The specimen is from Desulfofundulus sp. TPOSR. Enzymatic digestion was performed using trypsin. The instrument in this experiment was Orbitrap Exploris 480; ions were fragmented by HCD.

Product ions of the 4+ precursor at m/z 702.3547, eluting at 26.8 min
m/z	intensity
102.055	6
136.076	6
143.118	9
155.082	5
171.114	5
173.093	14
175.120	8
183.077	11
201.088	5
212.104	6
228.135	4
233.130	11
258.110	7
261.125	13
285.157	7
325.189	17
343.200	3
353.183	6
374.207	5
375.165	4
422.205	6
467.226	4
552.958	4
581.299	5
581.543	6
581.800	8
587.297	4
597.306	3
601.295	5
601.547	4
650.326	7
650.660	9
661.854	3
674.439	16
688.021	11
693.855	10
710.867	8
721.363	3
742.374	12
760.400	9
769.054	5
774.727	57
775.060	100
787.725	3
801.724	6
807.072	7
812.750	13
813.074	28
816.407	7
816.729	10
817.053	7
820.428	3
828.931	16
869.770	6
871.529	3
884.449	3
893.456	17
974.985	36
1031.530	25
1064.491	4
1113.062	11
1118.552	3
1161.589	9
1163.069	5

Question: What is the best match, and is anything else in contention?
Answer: EAGLNPYLYEHVNIREHSSWVHR (99%)

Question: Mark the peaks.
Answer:
775.06  y18^3 isotope
774.73  y18^3
974.99  y15^2
1031.53  y16^2
893.46  y14^2
325.19  int. LNP
828.93  y13^2
173.09  a2
261.13  int. PY
812.75  y19^3
742.37  y17^3
1113.06  y17^2
688.02  y16^3
233.13  int. PY-CO
183.08  b2-H2O
650.66  y15^3 isotope
1161.59  y18^2
143.12  int. GL-CO
760.40  y12^2
175.12  y1
710.87  y11^2
650.33  y15^3
285.16  int. GLN
258.11  b3
212.10  int. NP
136.08  Y immonium
353.18  b4-H2O
102.06  a1
374.21  int. PYL
171.11  int. GL
201.09  b2
552.96  y13^3
228.14  int. LN
467.23  b5-H2O
597.31  y9^2
884.45  y14-H2O^2